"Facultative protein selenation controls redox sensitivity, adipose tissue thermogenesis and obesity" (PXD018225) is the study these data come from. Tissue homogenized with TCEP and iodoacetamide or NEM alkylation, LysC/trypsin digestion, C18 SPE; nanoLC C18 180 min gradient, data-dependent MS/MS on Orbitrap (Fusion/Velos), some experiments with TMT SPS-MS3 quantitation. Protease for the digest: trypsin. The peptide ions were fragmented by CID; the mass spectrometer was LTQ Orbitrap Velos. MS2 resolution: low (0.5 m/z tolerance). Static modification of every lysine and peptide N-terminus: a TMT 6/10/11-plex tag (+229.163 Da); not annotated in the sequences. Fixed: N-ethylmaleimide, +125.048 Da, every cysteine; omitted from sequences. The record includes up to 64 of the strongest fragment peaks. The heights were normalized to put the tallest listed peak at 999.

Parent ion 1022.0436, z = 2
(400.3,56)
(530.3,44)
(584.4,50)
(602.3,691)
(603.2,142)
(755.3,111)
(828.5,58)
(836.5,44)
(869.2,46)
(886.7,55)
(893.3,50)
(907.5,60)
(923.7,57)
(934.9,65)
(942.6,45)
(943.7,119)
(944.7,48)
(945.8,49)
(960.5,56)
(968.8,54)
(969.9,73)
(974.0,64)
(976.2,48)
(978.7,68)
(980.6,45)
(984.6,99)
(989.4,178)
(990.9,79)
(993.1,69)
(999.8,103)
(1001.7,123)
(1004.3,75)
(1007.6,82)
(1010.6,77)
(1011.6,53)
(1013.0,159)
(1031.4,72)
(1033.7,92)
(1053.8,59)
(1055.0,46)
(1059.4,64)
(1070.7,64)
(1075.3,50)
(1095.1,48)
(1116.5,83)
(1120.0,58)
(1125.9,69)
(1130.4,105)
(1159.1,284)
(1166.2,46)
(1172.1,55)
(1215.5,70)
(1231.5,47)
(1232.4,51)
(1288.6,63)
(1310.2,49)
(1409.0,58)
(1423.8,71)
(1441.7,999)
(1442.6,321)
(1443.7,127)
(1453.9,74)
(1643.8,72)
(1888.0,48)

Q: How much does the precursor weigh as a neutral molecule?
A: Computed: 2042.073 Da. Method: (m/z − 1.00728) × 2.

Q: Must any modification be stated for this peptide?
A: No modification to report.

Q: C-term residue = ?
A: R = arginine.

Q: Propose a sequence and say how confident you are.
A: {"GISDPLTVFEHTEAAAR": "99%"}

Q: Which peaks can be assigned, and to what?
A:
  400.3 b2
  602.3 b4
  603.2 b4 13C
  755.3 y7
  984.6 a8
  1013.0 prec-H2O 2+
  1031.4 y9
  1130.4 y10
  1231.5 y11
  1288.6 b10
  1423.8 y13-H2O
  1441.7 y13
  1442.6 y13 13C
  1643.8 y15

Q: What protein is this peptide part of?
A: Alkyldihydroxyacetonephosphate synthase, peroxisomal (Agps, Q8C0I1), residues 574 to 590.

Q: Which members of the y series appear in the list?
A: y7, y9, y10, y11, y13 and y15.